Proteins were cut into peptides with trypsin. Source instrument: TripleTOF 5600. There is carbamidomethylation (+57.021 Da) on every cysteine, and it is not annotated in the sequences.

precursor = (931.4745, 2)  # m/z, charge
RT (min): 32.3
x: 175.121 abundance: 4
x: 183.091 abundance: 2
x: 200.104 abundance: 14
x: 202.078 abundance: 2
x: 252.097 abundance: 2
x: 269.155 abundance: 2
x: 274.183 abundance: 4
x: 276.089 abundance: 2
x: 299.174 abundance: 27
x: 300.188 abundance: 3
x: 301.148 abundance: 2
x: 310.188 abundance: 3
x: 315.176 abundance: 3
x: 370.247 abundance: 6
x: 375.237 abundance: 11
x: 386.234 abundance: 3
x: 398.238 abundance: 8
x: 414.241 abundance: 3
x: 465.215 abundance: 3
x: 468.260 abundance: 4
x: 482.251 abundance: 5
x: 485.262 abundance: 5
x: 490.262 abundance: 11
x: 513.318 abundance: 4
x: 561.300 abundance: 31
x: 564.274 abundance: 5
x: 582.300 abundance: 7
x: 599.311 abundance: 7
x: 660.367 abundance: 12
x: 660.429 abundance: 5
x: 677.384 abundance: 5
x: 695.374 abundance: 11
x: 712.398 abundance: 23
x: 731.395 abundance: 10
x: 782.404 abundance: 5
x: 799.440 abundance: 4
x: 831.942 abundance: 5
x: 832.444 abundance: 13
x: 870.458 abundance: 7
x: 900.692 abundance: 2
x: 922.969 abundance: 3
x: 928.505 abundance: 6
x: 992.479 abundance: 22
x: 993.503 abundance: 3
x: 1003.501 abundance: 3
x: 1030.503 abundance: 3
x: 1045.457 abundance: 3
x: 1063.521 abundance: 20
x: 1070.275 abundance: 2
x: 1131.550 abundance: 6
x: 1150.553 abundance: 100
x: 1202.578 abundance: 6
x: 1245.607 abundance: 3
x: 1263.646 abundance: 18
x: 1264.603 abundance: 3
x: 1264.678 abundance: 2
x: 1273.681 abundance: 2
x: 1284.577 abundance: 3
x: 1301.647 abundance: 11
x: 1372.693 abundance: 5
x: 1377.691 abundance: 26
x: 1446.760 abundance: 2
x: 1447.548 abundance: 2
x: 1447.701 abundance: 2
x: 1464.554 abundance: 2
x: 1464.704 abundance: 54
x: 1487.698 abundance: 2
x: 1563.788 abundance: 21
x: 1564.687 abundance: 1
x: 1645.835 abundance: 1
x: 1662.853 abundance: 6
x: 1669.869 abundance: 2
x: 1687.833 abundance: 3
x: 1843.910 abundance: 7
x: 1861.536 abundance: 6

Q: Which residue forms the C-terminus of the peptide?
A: R, arginine.

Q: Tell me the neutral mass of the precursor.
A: Multiplying (m/z − 1.00728) by 2 gives a neutral mass of 1860.934 Da.

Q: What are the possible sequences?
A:
  AQVVSNISACTAVADTVR (0.99)

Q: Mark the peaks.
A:
175.12	y1
274.18	y2
375.24	y3
490.26	y4
561.30	y5
660.37	y6
731.40	y7
832.44	y8
992.48	y9
1063.52	y10
1150.55	y11
1263.65	y12
1377.69	y13
1464.70	y14
1563.79	y15
782.40	y15(2+)
1662.85	y16
831.94	y16(2+)
200.10	b2
299.17	b3
398.24	b4
485.26	b5
599.31	b6
712.40	b7
799.44	b8
870.46	b9
1030.50	b10
1131.55	b11
1202.58	b12
1301.65	b13
1372.69	b14
1487.70	b15
1687.83	b17
1245.61	y12-18
1447.70	y14-17
1645.84	y16-17
695.37	b7-17
370.25	a4
922.97	prec-17(2+)
301.15	internal-VSN

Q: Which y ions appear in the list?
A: y1, y2, y3, y4, y5, y6, y7, y8, y9, y10, y11, y12, y13, y14, y15 and y16.

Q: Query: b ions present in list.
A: b2, b3, b4, b5, b6, b7, b8, b9, b10, b11, b12, b13, b14, b15 and b17.